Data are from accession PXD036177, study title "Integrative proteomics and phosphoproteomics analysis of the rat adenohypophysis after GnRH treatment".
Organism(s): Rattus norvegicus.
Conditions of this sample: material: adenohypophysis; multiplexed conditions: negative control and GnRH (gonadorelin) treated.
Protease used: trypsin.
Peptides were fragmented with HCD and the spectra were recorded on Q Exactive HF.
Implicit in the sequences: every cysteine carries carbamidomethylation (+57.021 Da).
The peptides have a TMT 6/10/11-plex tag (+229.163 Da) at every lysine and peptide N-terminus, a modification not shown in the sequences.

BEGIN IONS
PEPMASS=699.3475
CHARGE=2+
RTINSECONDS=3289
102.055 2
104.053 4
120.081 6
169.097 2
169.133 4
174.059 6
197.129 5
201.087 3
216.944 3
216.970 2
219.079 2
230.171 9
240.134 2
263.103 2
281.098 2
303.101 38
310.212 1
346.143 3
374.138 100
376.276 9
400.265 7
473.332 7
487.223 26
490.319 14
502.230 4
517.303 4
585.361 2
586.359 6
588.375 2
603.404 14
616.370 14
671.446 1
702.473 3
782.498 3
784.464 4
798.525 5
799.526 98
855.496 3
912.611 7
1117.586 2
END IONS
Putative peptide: MVGVPAAFDMM [0.75]; else something unlisted [0.25]
Fragment matches:
ion	m/z
Imm-M	104.05
Imm-F	120.08
whole tag	230.17
y2+	281.10
b3+	517.30
a4+	588.38
b4+	616.37
b6+	784.46
b7+	855.50
b9+	1117.59